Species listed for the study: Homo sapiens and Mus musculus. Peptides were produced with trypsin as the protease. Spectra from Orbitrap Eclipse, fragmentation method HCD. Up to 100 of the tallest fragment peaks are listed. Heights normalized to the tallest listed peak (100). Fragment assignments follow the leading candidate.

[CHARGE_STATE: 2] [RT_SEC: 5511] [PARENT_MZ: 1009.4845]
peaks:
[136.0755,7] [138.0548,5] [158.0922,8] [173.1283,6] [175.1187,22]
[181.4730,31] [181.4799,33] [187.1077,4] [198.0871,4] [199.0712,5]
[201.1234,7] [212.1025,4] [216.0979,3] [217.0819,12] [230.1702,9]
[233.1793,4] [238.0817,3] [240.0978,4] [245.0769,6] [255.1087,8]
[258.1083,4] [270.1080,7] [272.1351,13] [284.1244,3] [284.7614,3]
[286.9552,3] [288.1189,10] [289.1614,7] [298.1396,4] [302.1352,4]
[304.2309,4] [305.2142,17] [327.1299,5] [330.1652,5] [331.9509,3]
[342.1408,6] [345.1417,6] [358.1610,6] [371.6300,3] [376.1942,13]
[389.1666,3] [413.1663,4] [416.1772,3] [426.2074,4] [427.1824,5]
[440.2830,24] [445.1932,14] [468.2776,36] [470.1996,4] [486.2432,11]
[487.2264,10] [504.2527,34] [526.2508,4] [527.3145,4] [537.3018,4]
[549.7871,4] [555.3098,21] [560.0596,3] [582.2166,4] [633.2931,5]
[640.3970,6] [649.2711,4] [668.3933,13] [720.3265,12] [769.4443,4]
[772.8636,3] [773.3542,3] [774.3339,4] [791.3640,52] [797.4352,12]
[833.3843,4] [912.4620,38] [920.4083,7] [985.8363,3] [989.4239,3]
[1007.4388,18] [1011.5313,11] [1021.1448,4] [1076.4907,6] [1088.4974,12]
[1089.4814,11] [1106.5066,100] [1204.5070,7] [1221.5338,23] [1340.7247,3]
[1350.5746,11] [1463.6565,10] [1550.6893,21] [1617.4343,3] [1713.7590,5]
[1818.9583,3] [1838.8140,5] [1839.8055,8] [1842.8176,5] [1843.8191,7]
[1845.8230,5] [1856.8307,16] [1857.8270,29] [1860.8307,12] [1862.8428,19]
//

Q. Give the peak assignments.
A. 136.0755 (imm(Y)) | 158.0922 (y(1)-NH3) | 173.1283 (internal SL-CO) | 175.1187 (y(1)) | 187.1077 (internal VS) | 198.0871 (internal QS-H2O) | 199.0712 (internal SE-H2O) | 201.1234 (internal SL) | 216.0979 (internal QS) | 217.0819 (internal SE) | 240.0978 (internal EQ-H2O) | 245.0769 (internal ED) | 258.1083 (internal EQ) | 270.1080 (internal SEA-H2O) | 272.1351 (y(2)-NH3) | 284.1244 (internal DVS-H2O) | 288.1189 (internal SEA) | 289.1614 (y(2)) | 302.1352 (internal DVS) | 305.2142 (tag ion) | 327.1299 (internal SEQ-H2O) | 330.1652 (internal SLE) | 345.1417 (internal SEQ) | 358.1610 (internal LED) | 376.1942 (y(3)) | 416.1772 (internal ASEQ) | 440.2830 (a(1)) | 445.1932 (internal SLED) | 468.2776 (b(1)) | 486.2432 (y(4)-H2O) | 487.2264 (y(4)-NH3) | 504.2527 (y(4)) | 527.3145 (a(2)) | 537.3018 (b(2)-H2O) | 555.3098 (b(2)) | 633.2931 (y(5)) | 640.3970 (a(3)) | 668.3933 (b(3)) | 720.3265 (y(6)) | 769.4443 (a(4)) | 773.3542 (y(7)-H2O) | 774.3339 (y(7)-NH3) | 791.3640 (y(7)) | 797.4352 (b(4)) | 912.4620 (b(5)) | 920.4083 (y(8)) | 989.4239 (y(9)-H2O) | 1007.4388 (y(9)) | 1011.5313 (b(6)) | 1088.4974 (y(10)-H2O) | 1089.4814 (y(10)-NH3) | 1106.5066 (y(10)) | 1204.5070 (y(11)-NH3) | 1221.5338 (y(11)) | 1350.5746 (y(12)) | 1463.6565 (y(13)) | 1550.6893 (y(14))

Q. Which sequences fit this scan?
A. (+304.21)-YSLEDVSEASEQSNR
Match probability: 99%
Other possibilities: -